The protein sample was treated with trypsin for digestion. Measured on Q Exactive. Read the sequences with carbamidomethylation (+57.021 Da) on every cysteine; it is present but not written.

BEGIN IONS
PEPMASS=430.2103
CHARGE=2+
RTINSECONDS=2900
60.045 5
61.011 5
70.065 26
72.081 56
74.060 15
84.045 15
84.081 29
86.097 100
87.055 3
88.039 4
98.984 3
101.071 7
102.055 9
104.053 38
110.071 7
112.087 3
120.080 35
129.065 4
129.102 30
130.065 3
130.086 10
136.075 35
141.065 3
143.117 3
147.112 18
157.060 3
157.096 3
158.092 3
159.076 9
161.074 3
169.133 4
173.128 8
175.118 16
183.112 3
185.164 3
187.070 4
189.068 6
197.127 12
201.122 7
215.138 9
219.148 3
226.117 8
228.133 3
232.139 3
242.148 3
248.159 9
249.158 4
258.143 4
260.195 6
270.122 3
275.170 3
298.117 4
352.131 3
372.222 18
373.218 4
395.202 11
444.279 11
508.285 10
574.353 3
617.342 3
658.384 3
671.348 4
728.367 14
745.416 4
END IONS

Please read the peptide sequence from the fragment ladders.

Precursor: m/z 430.2103; charge: 2+; neutral mass: 858.406 Da.

y ions read from the C-terminal end; the starting point is water plus a proton (19.018):
y1 175.118: +156.100 = R
y2 232.139: +57.021 = G
y3 395.202: +163.063 = Y
y4 508.285: +113.083 = L/I
y5 671.348: +163.063 = Y
y6 728.367: +57.019 = G
Remainder from the last y ion to MH+: 131.05 = M

From a start of one proton (1.007), the b ions read from the N-terminal end:
b2 189.068: +188.061 = a gap that may be G + M, or S + T (this step gives no order)
b3 352.131: +163.063 = Y

MGYLYGR, calculated mass 858.406 Da, is the peptide that was matched. The ladders do not distinguish L from I.

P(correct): 99%
Peak identities: 86.097: imm L/I; 104.053: imm M; 112.087: imm R-NH3; 136.075: imm Y; 158.092: y1-NH3; 161.074: a2; 175.118: y1; 189.068: b2; 232.139: y2; 352.131: b3; 395.202: y3; 508.285: y4; 671.348: y5; 728.367: y6